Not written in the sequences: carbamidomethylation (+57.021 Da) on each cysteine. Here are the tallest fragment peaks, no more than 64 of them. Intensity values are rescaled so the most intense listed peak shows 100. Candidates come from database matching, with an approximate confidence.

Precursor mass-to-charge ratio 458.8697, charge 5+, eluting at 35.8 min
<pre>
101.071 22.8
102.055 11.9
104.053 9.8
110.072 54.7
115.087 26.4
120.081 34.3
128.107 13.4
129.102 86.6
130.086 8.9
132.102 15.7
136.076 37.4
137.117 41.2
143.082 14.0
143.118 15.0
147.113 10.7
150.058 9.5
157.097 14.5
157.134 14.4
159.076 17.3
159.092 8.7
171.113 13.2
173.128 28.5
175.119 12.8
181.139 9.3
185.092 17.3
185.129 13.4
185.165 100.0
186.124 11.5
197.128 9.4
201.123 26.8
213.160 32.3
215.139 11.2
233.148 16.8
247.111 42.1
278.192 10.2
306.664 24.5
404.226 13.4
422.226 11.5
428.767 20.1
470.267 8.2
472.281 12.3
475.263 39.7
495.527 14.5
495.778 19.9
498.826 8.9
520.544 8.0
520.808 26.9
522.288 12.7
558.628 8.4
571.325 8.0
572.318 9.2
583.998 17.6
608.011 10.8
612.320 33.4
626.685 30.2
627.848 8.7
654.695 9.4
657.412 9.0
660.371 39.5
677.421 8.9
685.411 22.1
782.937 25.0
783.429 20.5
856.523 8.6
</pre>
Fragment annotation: 175.119 [y(1)], 404.226 [y(4)], 475.263 [y(5)], 612.320 [y(6)], 306.664 [y(6)++], 782.937 [y(16)++], 522.288 [y(16)+++], 583.998 [y(18)+++], 626.685 [y(20)+++], 660.371 [y(21)+++], 213.160 [b(2)], 185.165 [a(2)], 101.071 [imm(Q)], 110.072 [imm(H)]
Putative peptide: VLVTGAGKGIGRGTVQALHATGAR, 90%
Precursor error: +4.0 ppm; Bond coverage: 9 of 23; Source protein: L-xylulose reductase (DCXR, Q7Z4W1); Order not fixed by the main ion series: V1-L2, G5-A6, G7-K8, G9-L18, T21-A23

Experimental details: Source organism: Homo sapiens. Proteins were subjected to digestion with trypsin. Tandem mass spectra were obtained by HCD.